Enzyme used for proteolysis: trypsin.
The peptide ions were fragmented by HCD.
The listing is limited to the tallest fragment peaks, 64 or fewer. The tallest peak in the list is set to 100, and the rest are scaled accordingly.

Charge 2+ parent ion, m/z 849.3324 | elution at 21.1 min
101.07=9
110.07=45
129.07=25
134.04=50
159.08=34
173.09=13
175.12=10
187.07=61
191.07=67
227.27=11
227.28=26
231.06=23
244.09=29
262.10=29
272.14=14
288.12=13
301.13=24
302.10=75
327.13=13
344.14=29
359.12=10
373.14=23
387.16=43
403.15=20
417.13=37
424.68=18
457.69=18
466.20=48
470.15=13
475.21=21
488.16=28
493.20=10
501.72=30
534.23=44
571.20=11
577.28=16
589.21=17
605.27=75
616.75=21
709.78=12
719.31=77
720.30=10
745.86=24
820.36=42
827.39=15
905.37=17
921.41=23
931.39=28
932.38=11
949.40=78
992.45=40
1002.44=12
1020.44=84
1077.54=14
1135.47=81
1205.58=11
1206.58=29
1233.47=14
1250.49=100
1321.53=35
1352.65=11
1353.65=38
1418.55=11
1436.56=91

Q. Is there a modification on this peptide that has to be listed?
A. No.

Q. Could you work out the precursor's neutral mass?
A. Computed: 1696.650 Da. Method: (m/z − 1.00728) × 2.

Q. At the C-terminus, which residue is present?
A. It is aspartate (D).

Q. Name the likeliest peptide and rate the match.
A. RDDFANETADDADAGD
Chance of being right: 0.99
Not ruled out: none

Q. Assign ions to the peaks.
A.
- 101.07: internal AG-CO
- 129.07: internal AG
- 134.04: y1
- 159.08: internal AD-CO
- 173.09: internal TA
- 187.07: internal AD
- 191.07: y2
- 231.06: internal DD
- 244.09: y3-H2O
- 262.10: y3
- 272.14: b2
- 288.12: internal TAD
- 302.10: internal ADD
- 359.12: y4-H2O
- 373.14: internal ADDA
- 387.16: b3
- 403.15: internal TADD
- 417.13: internal DDAD
- 466.20: b8-H2O(2+)
- 475.21: b8(2+)
- 501.72: b9-H2O(2+)
- 534.23: b4
- 577.28: a5
- 605.27: b5
- 616.75: b11-H2O(2+)
- 709.78: b13-H2O(2+)
- 719.31: b6
- 921.41: a8
- 931.39: b8-H2O
- 932.38: b8-NH3
- 949.40: b8
- 992.45: a9
- 1002.44: b9-H2O
- 1020.44: b9
- 1135.47: b10
- 1233.47: b11-NH3
- 1250.49: b11
- 1321.53: b12
- 1418.55: b13-H2O
- 1436.56: b13

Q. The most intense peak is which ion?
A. The annotation at m/z 1250.49 is b11, which stands for the first 11 residues (RDDFANETADD), charge 1+.

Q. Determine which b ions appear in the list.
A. b2, b3, b4, b5, b6, b8, b9, b10, b11, b12 and b13.

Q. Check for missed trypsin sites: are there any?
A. Count: 1. Location: after R1.

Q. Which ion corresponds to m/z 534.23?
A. At m/z 534.23 the ion is b4, which denotes the first 4 residues (RDDF), charge 1+.